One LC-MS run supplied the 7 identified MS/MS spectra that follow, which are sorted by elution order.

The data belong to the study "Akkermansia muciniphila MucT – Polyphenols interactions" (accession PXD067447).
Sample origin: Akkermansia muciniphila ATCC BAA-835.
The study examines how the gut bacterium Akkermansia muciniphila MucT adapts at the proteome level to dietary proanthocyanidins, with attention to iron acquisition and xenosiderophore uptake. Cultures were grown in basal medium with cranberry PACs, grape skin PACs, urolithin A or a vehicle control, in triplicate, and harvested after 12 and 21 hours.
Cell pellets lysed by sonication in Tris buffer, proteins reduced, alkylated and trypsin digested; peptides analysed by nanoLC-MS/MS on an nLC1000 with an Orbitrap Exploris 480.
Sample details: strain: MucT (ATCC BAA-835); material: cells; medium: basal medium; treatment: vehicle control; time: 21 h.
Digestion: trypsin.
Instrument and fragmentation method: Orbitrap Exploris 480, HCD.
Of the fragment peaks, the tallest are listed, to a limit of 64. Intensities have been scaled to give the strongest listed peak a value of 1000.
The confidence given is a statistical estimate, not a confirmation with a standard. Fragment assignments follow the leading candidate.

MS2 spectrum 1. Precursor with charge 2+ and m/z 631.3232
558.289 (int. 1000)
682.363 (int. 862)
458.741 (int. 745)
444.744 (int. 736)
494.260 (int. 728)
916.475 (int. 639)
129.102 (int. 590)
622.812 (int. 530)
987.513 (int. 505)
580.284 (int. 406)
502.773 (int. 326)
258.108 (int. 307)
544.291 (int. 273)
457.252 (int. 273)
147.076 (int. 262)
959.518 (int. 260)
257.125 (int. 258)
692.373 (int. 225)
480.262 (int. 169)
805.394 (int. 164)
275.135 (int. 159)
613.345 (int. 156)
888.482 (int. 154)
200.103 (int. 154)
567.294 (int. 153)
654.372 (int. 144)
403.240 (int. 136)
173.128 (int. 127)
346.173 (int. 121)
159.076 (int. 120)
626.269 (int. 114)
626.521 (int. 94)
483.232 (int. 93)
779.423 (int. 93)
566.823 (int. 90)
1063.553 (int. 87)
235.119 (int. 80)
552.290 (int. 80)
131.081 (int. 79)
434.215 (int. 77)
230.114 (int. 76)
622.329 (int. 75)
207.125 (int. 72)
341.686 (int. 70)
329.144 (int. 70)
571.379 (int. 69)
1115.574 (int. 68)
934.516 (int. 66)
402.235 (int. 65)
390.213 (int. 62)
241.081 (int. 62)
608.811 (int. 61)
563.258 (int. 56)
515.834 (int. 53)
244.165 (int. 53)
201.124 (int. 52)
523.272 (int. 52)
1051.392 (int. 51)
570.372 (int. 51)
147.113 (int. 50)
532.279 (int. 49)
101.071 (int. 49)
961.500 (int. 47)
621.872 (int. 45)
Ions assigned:
y1 +Q: 147.08
y2 +Q: 275.14
y3 +A: 346.17
y4 +H: 483.23
y5 +P: 580.28
y7 +PQ: 805.39
y8 +R: 961.50
y10 2+ +AA: 552.29
b2 +SA: 159.08
b3 +A: 230.11
b5 +AR: 457.25
b7 +PQ: 682.36
b7 2+: 341.69
b8 +P: 779.42
b8 2+: 390.21
b9 +H: 916.48
b9 2+: 458.74
b10 +A: 987.51
b10 2+: 494.26
b11 +Q: 1115.57
b11 2+: 558.29
y2-H2O: 257.13
y2-NH3: 258.11
y3-NH3: 329.14
y5-NH3: 563.26
a2: 131.08
a7: 654.37
a9: 888.48
a10: 959.52
parent-NH3 2+: 622.81
AQ internal: 200.10
PH-CO internal: 207.13
PH internal: 235.12
QPHA internal: 434.22
Imm-Q: 101.07
Assignment: SAAARPQPHAQQ
Confidence in the match: very strong, 99%
From protein: Efflux transporter, RND family, MFP subunit (Amuc_0889, B2UQI7)
Residues the ladder does not order: S1-A2, P6-Q7

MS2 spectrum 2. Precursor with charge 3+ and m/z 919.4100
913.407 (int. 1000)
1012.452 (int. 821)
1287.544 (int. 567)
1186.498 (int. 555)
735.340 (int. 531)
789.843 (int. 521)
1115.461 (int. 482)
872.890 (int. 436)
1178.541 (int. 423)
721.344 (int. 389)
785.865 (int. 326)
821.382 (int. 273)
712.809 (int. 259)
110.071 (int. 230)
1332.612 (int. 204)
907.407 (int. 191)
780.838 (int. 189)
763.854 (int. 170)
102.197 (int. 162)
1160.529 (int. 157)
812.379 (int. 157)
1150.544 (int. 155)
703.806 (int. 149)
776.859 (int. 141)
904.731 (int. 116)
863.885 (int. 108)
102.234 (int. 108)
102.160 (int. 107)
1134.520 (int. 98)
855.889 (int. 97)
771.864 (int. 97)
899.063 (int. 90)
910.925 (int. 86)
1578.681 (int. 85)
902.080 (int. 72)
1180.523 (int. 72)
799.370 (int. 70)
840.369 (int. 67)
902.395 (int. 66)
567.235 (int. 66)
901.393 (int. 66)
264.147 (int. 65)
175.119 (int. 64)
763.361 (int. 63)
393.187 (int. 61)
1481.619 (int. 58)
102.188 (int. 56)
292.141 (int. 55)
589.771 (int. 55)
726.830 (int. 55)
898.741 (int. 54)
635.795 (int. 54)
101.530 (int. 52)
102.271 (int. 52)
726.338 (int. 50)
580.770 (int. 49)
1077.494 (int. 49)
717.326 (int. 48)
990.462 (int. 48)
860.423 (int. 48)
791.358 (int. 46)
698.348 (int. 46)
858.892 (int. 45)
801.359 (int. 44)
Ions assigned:
y1 +R: 175.12
y6: 698.35
y7 +C: 801.36
y9 +PN: 1012.45
y10 +C: 1115.46
y11 +A: 1186.50
y12 +T: 1287.54
y13 2+ +H: 712.81
y14 +G: 1481.62
y15 +P: 1578.68
y15 2+: 789.84
y16 2+ +T: 840.37
b9: 990.46
b10 +S: 1077.49
b11 +T: 1178.54
b11 2+: 589.77
b13 +PG: 1332.61
b14 2+ +H: 735.34
b15 2+ +T: 785.87
b16 2+ +A: 821.38
b17 2+ +C: 872.89
y13-H2O 2+: 703.81
y15-H2O 2+: 780.84
b11-H2O: 1160.53
b11-H2O 2+: 580.77
b14-H2O 2+: 726.34
b14-NH3 2+: 726.83
b15-H2O 2+: 776.86
b16-H2O 2+: 812.38
b17-H2O 2+: 863.89
a11: 1150.54
parent-H2O 3+: 913.41
PGH internal: 292.14
TPGH internal: 393.19
PGHTAC internal: 567.24
Imm-H: 110.07
Assignment: LRKCQNCGSSTPGHTACPNCGTYTTR
Confidence in the match: strong, 90%
From protein: Large ribosomal subunit protein bL32 (rpmF, B2UMG0)
Residues the ladder does not order: L1-S9, P18-N19, G21-T25

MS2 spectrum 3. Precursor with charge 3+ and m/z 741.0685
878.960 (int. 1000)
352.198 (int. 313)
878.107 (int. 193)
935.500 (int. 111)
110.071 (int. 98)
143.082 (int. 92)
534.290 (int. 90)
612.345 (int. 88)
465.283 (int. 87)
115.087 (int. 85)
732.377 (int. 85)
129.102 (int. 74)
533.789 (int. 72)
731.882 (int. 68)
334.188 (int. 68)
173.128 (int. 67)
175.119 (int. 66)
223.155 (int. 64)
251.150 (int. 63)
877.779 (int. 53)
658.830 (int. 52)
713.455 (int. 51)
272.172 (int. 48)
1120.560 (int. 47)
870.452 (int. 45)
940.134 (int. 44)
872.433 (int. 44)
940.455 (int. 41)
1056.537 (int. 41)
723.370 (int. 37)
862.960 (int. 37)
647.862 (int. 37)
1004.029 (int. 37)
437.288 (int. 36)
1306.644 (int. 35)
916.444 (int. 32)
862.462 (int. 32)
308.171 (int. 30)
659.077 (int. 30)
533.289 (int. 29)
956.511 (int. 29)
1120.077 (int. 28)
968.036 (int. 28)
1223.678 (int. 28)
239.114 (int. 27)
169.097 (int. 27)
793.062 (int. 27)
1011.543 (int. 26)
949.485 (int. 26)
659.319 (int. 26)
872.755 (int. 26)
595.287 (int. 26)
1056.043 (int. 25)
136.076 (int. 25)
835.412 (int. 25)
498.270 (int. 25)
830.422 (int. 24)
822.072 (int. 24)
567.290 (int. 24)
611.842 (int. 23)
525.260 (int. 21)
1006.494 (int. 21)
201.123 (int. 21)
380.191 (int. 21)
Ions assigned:
y1 +R: 175.12
y16 2+: 878.96
y17 2+ +I: 935.50
y18 2+ +H: 1004.03
b3 +ITH: 352.20
b4 +I: 465.28
y16-NH3 2+: 870.45
b3-H2O: 334.19
a4: 437.29
HI-CO internal: 223.16
TH internal: 239.11
HI internal: 251.15
Imm-H: 110.07
Assignment: ITHIPSGVIVACQNERSQLR
Confidence in the match: strong, 90%
From protein: Peptide chain release factor 2 (prfB, B2UMD9)
Residues the ladder does not order: I1-T2, P5-L19

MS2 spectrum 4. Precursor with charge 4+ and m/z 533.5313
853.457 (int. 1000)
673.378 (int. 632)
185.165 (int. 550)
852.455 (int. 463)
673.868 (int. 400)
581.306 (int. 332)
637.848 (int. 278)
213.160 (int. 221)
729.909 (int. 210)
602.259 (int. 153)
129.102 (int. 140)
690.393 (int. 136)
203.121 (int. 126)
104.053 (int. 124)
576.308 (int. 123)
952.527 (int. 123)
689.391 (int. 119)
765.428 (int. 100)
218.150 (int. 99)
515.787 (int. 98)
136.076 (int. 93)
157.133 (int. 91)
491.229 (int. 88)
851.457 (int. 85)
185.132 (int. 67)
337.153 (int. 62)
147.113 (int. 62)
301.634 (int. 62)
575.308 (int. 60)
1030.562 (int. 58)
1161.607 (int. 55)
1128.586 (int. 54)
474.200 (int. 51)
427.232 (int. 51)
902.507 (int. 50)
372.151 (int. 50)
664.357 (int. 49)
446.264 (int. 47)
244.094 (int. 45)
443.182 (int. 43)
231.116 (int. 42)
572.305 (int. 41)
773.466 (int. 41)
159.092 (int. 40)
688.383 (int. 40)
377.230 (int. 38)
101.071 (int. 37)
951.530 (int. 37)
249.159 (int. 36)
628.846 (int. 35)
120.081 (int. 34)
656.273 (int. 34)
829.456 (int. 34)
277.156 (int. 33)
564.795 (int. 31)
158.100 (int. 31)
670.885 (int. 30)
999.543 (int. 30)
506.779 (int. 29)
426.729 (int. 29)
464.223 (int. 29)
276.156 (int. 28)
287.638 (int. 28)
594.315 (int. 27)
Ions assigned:
y1 +K: 147.11
y2 +A: 218.15
y7: 773.47
y8 +E: 902.51
y9 +Q: 1030.56
y9 2+: 515.79
y10 +M: 1161.61
y10 2+: 581.31
y11 2+ +L: 637.85
y13 2+ +IA: 729.91
y14 2+ +A: 765.43
y15 2+ +Q: 829.46
b2 +MV: 231.12
b4 +DQ: 474.20
b5 +Q: 602.26
y1-H2O: 129.10
y9-H2O 2+: 506.78
y10-H2O 2+: 572.31
y11-H2O 2+: 628.85
y12-H2O 2+: 664.36
b6-NH3: 656.27
a2: 203.12
DQQ internal: 372.15
Imm-Q: 101.07
Imm-M: 104.05
Assignment: MVDQQAIALMQEARAKEAK
Confidence in the match: very strong, 99%
From protein: Tetratricopeptide TPR_2 repeat protein (Amuc_0610, B2UPH0)
Residues the ladder does not order: M1-V2, D3-Q4, I7-A8, A13-E17

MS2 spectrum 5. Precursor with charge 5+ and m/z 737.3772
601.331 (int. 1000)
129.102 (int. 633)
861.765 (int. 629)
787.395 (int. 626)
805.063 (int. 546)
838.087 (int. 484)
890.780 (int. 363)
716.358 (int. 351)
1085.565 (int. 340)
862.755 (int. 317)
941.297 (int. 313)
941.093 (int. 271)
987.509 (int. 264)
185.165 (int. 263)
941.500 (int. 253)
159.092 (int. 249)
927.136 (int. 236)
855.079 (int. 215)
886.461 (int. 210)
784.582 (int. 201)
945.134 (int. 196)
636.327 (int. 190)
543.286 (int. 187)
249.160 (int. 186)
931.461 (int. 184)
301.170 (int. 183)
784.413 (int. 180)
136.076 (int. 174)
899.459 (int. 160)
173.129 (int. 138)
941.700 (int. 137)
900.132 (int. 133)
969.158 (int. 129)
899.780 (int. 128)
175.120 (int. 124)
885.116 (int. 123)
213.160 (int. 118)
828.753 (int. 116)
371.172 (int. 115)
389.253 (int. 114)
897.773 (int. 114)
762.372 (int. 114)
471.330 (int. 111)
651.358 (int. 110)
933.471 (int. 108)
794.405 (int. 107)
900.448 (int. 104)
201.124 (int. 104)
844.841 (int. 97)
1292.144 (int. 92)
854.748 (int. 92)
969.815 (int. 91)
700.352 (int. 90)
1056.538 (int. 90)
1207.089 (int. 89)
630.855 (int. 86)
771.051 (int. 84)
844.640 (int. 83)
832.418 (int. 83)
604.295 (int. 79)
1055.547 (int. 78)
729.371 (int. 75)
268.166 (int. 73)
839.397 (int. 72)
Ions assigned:
y1 +R: 175.12
y3 +TI: 389.25
y5 +PD: 601.33
y5 2+: 301.17
y6 +D: 716.36
y7 +A: 787.40
y8 +V: 886.46
y9 +T: 987.51
b8: 900.45
b20 3+: 762.37
b21 2+ +Q: 1207.09
b21 3+: 805.06
b22 3+ +V: 838.09
b23 2+ +A: 1292.14
b23 3+: 861.77
b24 3+ +I: 899.46
Assignment: SDTPTIREMHGLSDKPRTFDQVAITVADPDTIR
Confidence in the match: strong, 90%
From protein: DNA-directed RNA polymerase subunit beta' (rpoC, B2UQY1)
Residues the ladder does not order: S1-E8, M9-D20, P29-D30, T31-I32

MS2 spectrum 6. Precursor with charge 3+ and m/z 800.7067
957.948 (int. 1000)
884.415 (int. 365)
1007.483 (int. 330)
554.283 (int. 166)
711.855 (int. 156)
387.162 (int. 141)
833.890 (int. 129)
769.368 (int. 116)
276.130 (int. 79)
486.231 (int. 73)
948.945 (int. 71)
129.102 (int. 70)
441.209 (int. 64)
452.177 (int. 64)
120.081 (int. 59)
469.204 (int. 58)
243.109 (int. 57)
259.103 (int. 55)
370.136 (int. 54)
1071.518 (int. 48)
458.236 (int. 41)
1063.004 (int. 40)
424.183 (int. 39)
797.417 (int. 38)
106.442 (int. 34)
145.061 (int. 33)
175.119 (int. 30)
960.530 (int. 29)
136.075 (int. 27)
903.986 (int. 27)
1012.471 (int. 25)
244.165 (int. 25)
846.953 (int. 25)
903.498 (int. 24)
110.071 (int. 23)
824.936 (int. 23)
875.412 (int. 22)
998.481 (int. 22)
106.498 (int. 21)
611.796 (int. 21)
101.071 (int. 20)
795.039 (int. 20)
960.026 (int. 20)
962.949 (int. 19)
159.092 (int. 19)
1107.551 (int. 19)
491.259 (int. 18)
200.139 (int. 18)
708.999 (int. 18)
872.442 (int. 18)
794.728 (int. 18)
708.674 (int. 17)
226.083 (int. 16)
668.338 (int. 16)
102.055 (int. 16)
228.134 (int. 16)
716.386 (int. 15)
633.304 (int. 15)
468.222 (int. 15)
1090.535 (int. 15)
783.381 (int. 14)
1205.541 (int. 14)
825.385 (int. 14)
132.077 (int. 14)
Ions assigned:
y1 +R: 175.12
y5: 491.26
y10: 1107.55
y10 2+: 554.28
y11 2+ +D: 611.80
y12 2+ +I: 668.34
y13 2+ +S: 711.86
y14 2+ +D: 769.37
y15 2+ +E: 833.89
y16 2+ +T: 884.42
y17 2+ +F: 957.95
y18 2+ +V: 1007.48
y19 2+ +Q: 1071.52
b2 +SG: 145.06
b3 +N: 259.10
b4 +Q: 387.16
b5 +V: 486.23
b6 +F: 633.30
y10-NH3: 1090.54
y16-H2O 2+: 875.41
y17-H2O 2+: 948.95
y18-H2O 2+: 998.48
y19-NH3 2+: 1063.00
b4-NH3: 370.14
b5-H2O: 468.22
b5-NH3: 469.20
a5: 458.24
parent-NH3 3+: 795.04
QV-CO internal: 200.14
QV internal: 228.13
NQ internal: 243.11
Imm-Q: 101.07
Imm-E: 102.06
Imm-F: 120.08
Assignment: SGNQVFTEDSIDSMIERGTSAR
Confidence in the match: very strong, 99%
From protein: Type II and III secretion system protein (Amuc_1638, B2UM14)
Residues the ladder does not order: S1-G2, S13-R17, G18-A21

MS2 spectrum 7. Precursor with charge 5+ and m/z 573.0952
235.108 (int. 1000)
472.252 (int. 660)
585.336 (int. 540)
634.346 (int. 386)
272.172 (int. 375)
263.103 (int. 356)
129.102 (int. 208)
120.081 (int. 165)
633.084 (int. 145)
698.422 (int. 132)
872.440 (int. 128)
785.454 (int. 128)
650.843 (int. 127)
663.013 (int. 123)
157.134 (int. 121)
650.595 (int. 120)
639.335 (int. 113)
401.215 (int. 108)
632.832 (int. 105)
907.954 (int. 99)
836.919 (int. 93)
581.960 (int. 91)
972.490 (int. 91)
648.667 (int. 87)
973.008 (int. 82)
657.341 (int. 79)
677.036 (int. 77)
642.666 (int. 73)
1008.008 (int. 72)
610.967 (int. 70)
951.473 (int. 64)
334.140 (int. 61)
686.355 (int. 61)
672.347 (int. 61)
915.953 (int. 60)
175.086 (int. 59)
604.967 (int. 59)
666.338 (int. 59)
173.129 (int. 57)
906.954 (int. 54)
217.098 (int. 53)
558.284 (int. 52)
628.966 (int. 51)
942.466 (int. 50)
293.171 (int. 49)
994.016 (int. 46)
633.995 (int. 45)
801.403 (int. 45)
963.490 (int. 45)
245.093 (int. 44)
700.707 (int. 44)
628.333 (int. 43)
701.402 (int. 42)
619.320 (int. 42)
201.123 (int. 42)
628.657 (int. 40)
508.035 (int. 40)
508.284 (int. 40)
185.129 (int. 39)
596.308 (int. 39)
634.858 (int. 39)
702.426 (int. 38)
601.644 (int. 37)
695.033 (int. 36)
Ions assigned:
y2 +PR: 272.17
y3 +E: 401.22
y4 +A: 472.25
y5 +L: 585.34
y5 2+: 293.17
y6 +L: 698.42
y7 +S: 785.45
b2 +DF: 263.10
b3 +A: 334.14
y12-NH3 2+: 650.84
b2-H2O: 245.09
a2: 235.11
LA-CO internal: 157.13
SL-CO internal: 173.13
LA internal: 185.13
SL internal: 201.12
Imm-F: 120.08
Assignment: DFAPEEERDSVRLFKDAASLLAEPR
Confidence in the match: strong, 90%
From protein: Oxidoreductase domain protein (Amuc_2166, B2UPU5)
Residues the ladder does not order: D1-F2, P4-A18, P24-R25